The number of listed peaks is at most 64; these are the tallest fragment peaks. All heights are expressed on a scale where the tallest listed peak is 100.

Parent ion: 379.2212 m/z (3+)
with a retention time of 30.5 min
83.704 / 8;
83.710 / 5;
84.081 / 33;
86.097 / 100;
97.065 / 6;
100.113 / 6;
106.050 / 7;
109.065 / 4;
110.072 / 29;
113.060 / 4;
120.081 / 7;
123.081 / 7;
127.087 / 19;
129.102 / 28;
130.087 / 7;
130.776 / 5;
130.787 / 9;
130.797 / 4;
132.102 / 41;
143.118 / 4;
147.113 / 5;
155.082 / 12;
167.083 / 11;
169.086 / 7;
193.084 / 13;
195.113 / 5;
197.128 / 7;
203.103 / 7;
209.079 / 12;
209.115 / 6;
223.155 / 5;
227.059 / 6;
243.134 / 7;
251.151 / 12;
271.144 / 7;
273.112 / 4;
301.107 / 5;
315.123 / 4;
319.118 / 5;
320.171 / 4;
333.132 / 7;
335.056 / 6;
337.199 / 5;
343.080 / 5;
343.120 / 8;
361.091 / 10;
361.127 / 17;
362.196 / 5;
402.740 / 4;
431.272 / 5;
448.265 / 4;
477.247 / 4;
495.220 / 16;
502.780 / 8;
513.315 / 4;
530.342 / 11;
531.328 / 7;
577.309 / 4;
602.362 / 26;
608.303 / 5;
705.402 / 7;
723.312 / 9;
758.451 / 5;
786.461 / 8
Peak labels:
  84.081 immonium K-NH3
  86.097 immonium L/I
  132.102 y1
  243.134 y2-H2O
  320.171 b2
  402.740 b6++
  448.265 b3
  502.780 b8++
  577.309 b4
  705.402 b5
  786.461 b6-H2O
Sequence: RYKEKVAEL (99%)
Chemical formula: C51H86N14O15 | Precursor mass error: +1.8 ppm | Cleavages seen: 6 of 8 | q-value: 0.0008 | Source protein: Histone acetyltransferase KAT7 (KAT7, O95251) | Residues: 259-267 | Organism: Homo sapiens | Measured neutral mass: 1134.642 Da
Likely co-fragmented peptide: HLEDIVRQK/3 at m/z 379.88, with y1 147.113, b2 251.151, y3 431.272, b4 495.220, y4 530.342, b5 608.303, y6 758.451

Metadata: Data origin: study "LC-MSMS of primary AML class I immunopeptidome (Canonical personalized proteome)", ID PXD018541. The origin of the sample is Homo sapiens. No protease was used to prepare these peptides. The mass spectrometer used for acquisition was Q Exactive HF.